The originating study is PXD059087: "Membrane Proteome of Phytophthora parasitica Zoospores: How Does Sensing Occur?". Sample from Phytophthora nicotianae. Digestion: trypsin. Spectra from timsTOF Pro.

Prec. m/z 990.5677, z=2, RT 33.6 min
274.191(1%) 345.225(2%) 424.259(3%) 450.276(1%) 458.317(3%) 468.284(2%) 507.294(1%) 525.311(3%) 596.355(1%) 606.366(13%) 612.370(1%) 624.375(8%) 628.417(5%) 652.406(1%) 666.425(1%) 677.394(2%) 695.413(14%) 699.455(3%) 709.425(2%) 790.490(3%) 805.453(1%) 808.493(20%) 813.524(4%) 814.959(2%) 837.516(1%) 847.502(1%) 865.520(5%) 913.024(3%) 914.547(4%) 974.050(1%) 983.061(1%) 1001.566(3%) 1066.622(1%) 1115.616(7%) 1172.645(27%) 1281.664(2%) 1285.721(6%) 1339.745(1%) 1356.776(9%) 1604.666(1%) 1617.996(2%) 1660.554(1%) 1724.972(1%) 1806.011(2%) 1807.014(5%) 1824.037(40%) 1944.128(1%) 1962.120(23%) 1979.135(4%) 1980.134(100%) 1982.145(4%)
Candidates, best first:
* GVPVATVAIGNSTNAGLLAVR - 99%
Modifications: none
Chemical formula: C86H150N26O27
Matched intensity: 84%
Backbone bonds with an ion: 15 of 20
Residues whose order the peaks leave open: G1-V2, P3-A5, T13-N14, G16-L17
Labelled peaks:
274.191(1%) [y2+] 345.225(2%) [y3+] 424.259(3%) [b5+] 450.276(1%) [unknown] 458.317(3%) [y4+] 468.284(2%) [internal PVATV] 507.294(1%) [b6-H2O+] 525.311(3%) [b6+] 596.355(1%) [unknown] 606.366(13%) [b7-H2O+] 612.370(1%) [unknown] 624.375(8%) [b7+] 628.417(5%) [y6+] 652.406(1%) [unknown] 666.425(1%) [unknown] 677.394(2%) [b8-H2O+] 695.413(14%) [b8+] 699.455(3%) [y7+] 709.425(2%) [unknown] 790.490(3%) [b9-H2O+] 805.453(1%) [y17-H2O++] 808.493(20%) [b9+] 813.524(4%) [unknown] 814.959(2%) [unknown] 837.516(1%) [unknown] 847.502(1%) [b10-H2O+] 865.520(5%) [b10+] 913.024(3%) [unknown] 914.547(4%) [y9+] 974.050(1%) [unknown] 983.061(1%) [unknown] 1001.566(3%) [y10+] 1066.622(1%) [unknown] 1115.616(7%) [y11+] 1172.645(27%) [y12+] 1281.664(2%) [b14+] 1285.721(6%) [y13+] 1339.745(1%) [y14-NH3+] 1356.776(9%) [y14+] 1604.666(1%) [unknown] 1617.996(2%) [unknown] 1660.554(1%) [unknown] 1724.972(1%) [unknown] 1806.011(2%) [b20+] 1807.014(5%) [y19-NH3+] 1824.037(40%) [y19+] 1944.128(1%) [unknown] 1962.120(23%) [unknown] 1979.135(4%) [unknown] 1980.134(100%) [parent+] 1982.145(4%) [unknown]